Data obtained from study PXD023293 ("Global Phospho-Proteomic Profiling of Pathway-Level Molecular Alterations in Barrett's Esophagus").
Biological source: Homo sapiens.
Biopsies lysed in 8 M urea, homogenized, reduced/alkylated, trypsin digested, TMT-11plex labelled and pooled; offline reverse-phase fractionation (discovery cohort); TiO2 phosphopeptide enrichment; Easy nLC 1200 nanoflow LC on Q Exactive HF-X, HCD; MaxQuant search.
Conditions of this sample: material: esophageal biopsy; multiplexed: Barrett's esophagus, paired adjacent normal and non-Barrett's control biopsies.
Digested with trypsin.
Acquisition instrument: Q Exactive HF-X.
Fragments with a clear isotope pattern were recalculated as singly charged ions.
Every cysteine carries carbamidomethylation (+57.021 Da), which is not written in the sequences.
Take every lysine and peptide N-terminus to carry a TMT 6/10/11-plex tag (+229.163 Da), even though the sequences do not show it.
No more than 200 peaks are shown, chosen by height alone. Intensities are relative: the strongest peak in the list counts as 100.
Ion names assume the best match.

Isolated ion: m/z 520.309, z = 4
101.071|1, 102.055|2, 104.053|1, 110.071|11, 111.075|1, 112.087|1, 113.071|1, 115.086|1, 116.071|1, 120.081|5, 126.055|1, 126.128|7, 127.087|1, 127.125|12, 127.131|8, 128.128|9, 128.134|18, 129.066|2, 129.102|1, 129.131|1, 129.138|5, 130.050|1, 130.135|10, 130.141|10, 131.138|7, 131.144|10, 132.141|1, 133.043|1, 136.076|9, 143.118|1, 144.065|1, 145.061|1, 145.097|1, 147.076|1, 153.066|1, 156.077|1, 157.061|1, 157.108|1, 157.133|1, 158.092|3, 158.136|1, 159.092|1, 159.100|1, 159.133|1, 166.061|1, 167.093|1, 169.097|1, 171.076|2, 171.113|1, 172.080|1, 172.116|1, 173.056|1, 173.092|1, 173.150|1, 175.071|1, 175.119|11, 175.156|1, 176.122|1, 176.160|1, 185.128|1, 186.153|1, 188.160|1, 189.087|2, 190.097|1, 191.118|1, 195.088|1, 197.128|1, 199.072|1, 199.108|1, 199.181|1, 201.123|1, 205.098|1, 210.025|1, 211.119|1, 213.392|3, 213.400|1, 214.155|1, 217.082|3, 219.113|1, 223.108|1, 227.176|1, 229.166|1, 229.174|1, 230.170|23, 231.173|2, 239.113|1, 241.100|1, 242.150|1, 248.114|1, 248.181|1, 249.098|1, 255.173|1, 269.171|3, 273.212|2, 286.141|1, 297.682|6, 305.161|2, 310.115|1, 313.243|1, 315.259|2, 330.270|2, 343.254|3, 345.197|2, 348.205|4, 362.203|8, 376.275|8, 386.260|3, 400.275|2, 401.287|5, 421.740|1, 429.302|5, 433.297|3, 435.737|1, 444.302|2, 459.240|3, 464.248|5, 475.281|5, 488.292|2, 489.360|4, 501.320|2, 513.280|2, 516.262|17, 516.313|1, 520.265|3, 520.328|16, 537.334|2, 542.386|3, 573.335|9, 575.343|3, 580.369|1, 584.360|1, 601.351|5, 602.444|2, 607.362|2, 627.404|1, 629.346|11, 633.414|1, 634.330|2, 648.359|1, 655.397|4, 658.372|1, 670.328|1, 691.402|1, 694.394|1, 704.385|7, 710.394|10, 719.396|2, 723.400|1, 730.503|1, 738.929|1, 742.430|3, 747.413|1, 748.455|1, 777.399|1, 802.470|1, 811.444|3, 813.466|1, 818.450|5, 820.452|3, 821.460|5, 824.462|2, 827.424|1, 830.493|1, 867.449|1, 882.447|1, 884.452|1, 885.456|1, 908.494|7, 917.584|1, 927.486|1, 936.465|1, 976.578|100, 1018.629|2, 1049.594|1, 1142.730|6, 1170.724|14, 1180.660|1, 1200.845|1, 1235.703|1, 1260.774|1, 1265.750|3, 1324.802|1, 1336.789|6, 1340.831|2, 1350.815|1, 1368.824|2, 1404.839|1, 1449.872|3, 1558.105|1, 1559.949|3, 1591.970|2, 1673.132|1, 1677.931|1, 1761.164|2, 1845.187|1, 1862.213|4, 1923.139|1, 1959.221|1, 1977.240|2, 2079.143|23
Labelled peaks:
110.071	imm. H
111.075	imm. H isotope
112.087	imm. R-NH3
126.128	tag reporter
127.125	tag reporter
127.131	tag reporter
128.128	tag reporter
128.134	tag reporter
129.131	tag reporter
129.138	tag reporter
130.135	tag reporter
130.141	tag reporter
131.138	tag reporter
131.144	tag reporter
132.141	tag reporter isotope
157.108	y1-H2O
158.092	y1-NH3
175.119	y1
176.122	y1 isotope
230.170	intact tag
231.173	intact tag isotope
286.141	int(GDI)
310.115	int(HGD)
345.197	b1
401.287	y3
459.240	b2
516.262	b3
516.313	y4
542.386	int(LAK)
573.335	y5
601.351	a4
627.404	int(AKPT)
629.346	b4
710.394	y6
742.430	b5
811.444	y7
813.466	b6
908.494	y8
1142.730	a7
1170.724	b7
1265.750	y9
1336.789	y10
1340.831	a9
1350.815	b9-H2O
1368.824	b9
1449.872	y11
1677.931	b12
Rank 1: DNGLLAKPTHGDIIR (confidence 0.99)
Calculated mass: 2077.2050 Da | Share of listed intensity explained: 43% | Cleavages seen: 13 of 14 | From protein: Ornithine aminotransferase, mitochondrial (OAT, P04181) | Organism: Homo sapiens | Precursor neutral mass: 2077.207 Da | Order not fixed by the main ion series: none